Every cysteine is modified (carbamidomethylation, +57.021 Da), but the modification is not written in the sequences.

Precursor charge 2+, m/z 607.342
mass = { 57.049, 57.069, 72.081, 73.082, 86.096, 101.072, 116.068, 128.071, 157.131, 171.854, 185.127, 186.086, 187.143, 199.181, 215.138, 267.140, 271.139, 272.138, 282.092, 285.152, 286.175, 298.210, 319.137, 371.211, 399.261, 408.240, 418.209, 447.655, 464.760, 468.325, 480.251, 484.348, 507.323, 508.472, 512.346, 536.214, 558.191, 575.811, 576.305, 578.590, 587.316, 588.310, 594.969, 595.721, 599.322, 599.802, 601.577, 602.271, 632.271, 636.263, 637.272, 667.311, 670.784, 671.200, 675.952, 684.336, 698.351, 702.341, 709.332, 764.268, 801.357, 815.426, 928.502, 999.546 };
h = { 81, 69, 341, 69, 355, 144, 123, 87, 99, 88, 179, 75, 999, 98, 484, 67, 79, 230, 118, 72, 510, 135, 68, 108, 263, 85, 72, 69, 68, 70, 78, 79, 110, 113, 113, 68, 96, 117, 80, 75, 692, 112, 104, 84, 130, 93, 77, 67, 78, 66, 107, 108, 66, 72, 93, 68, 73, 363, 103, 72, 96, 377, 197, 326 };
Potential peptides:
1. TLALIDPDSIR - 0.99
Modifications: none
Matched intensity: 54%
Bond coverage: 5 of 10
Species: Haloferax mediterranei
Neutral mass: 1212.669 Da
Order not shown by the fragments: T1-L2, P7-R11
Peak assignments:
mz,ion
587.316,y5
702.341,y6
815.426,y7
928.502,y8
464.760,y8^2
999.546,y9
215.138,b2
286.175,b3
399.261,b4
512.346,b5
285.152,y5-H2O^2
684.336,y6-H2O
187.143,a2
484.348,a5
185.127,internal LA
298.210,internal LAL
86.096,L/I immonium

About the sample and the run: Organism of origin: Haloferax mediterranei ATCC 33500. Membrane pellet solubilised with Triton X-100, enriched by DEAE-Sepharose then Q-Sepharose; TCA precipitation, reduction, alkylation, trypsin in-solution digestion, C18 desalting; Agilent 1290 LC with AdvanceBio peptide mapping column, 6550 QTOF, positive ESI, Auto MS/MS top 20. Sample details: strain: R-4 (ATCC 33500); material: membrane fraction (detergent micelles); genotype: wild type; treatment: anaerobic with 50 mM nitrate (denitrifying); time: 6 days anaerobic incubation; medium: 20% salt water with 0.5% yeast extract; extract: Triton X-100 solubilised membrane proteins; method: reversed-phase peptide LC, positive ESI QTOF, Auto MS/MS. Proteins were digested with trypsin. How were the ions fragmented? By CID.